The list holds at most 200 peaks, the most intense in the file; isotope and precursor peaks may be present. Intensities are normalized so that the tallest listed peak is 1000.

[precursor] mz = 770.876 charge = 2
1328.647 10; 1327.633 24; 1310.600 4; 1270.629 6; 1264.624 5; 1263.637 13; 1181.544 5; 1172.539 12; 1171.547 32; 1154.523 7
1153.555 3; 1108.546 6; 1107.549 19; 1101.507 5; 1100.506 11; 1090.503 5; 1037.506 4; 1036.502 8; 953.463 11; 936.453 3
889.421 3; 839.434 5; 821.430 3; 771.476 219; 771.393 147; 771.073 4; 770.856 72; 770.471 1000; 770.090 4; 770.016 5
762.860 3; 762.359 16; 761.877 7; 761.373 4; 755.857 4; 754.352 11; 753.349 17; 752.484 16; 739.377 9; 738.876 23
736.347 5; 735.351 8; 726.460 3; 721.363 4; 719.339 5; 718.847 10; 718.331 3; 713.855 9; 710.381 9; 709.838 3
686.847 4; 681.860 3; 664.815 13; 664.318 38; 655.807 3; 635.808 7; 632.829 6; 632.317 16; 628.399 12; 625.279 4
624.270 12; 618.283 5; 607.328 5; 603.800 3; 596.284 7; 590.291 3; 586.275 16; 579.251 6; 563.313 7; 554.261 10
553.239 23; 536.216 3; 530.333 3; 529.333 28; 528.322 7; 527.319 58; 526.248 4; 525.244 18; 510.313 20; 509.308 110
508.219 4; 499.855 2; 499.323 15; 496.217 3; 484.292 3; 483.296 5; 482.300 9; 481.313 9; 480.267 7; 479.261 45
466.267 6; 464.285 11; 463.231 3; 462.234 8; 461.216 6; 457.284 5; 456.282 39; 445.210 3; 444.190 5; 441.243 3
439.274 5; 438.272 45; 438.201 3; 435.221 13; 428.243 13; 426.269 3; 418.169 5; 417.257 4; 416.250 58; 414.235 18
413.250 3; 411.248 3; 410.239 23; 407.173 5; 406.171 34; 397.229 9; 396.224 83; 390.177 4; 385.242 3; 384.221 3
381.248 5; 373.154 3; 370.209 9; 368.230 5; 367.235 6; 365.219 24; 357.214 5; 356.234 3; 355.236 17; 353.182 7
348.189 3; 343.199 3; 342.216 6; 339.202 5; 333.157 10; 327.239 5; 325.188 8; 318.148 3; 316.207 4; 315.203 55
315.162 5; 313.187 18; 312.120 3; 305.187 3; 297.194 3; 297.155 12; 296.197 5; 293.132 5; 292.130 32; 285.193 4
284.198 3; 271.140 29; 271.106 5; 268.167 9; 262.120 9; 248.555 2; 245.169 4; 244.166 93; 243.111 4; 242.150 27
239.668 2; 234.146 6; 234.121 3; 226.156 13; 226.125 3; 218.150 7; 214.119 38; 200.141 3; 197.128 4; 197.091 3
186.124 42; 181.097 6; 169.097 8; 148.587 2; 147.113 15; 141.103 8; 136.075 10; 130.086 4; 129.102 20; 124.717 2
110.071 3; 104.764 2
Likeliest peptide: NVGVAM(+15.99)NEFKSNSK (99%)
Modified residues: oxidation on M6
Calculated monoisotopic mass: 1539.7351 Da
Share of listed intensity explained: 16%
Backbone bonds with an ion: 13 of 13
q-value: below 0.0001
From protein: Prepilin-type N-terminal cleavage/methylation domain-containing protein (Amuc_0394, B2UNC1)
Organism: Akkermansia muciniphila
Residues the ladder does not order: none
Marked peaks: 129.102 y1-H2O, 130.086 y1-NH3, 147.113 y1, 186.124 a2, 197.091 b2-NH3, 214.119 b2, 234.146 y2, 271.140 b3, 318.148 int. VAM(+15.99), 342.216 a4, 348.189 y3, 353.182 b4-NH3, 370.209 b4, 413.250 a5, 435.221 y4, 441.243 b5, 563.313 y5, 586.275 y10++, 632.317 y12-CH4SO++, 635.808 y11++, 655.807 y12-NH3++, 664.318 y12++, 664.815 y12++ M+1, 681.860 y13-CH4SO++, 710.381 y6, 713.855 y13++, 738.876 precursor-CH4SO++, 739.377 precursor-CH4SO++ M+1, 761.877 precursor-H2O++, 762.359 precursor-NH3++, 762.860 precursor-NH3++ M+1, 821.430 y7-H2O, 839.434 y7, 936.453 y8-NH3, 953.463 y8, 1036.502 y9-CH4SO, 1037.506 y9-CH4SO M+1, 1100.506 y9, 1101.507 y9 M+1, 1107.549 y10-CH4SO, 1108.546 y10-CH4SO M+1, 1154.523 y10-NH3, 1171.547 y10, 1263.637 y12-CH4SO, 1270.629 y11, 1310.600 y12-NH3, 1327.633 y12, 1328.647 y12 M+1

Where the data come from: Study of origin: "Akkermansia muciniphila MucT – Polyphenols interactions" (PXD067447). The sample originates from Akkermansia muciniphila ATCC BAA-835. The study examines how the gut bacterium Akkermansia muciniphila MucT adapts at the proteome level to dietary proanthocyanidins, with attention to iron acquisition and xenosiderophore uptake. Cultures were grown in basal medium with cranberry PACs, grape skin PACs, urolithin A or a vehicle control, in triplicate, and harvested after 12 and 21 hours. The enzyme used for digestion was trypsin. Acquisition: HCD on Orbitrap Exploris 480.